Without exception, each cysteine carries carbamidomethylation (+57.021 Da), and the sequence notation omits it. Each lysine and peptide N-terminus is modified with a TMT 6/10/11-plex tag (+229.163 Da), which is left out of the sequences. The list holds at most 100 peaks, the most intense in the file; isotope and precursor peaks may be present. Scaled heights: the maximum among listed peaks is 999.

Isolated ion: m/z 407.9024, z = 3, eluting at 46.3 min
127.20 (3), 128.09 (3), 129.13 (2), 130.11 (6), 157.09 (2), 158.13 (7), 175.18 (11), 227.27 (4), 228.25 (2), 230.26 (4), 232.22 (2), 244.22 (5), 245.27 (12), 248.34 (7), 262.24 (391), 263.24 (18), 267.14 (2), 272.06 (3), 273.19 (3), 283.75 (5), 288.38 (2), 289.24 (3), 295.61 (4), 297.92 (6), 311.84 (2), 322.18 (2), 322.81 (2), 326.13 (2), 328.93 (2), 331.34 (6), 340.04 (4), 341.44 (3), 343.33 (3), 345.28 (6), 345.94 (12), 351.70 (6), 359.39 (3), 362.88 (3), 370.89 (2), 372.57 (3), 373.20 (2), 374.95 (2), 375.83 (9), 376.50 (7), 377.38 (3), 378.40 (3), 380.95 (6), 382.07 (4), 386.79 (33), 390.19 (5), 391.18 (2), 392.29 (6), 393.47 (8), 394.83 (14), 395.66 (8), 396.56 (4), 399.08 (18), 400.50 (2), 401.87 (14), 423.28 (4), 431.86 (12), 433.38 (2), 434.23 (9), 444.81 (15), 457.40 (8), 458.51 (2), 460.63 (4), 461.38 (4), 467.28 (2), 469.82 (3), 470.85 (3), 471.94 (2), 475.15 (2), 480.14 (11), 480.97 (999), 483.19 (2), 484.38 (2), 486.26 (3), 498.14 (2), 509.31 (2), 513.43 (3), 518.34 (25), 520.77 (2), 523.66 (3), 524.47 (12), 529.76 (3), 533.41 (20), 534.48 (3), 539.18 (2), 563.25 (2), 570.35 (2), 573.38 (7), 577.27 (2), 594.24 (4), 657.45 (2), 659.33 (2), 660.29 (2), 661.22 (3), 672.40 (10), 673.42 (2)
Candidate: RGFVVGDSR
Estimated probability: 95%
Competing matches: n/a
Intensity explained: 72% | Bond coverage: 1 of 8 | Residues whose order the peaks leave open: R1-D7, S8-R9
Annotated peaks:
262.24 y2
480.97 b7(2+)

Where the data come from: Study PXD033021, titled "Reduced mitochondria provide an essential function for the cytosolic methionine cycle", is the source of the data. The sample was sourced from Paratrimastix pyriformis. Sample details: material: cells; tmt channels: differential centrifugation subcellular fractions (LOPIT). Protease for the digest: trypsin. The fragmentation method was CID, and the measurements were made on Orbitrap Fusion. Fragment masses are of low resolution, good to about 0.5 m/z.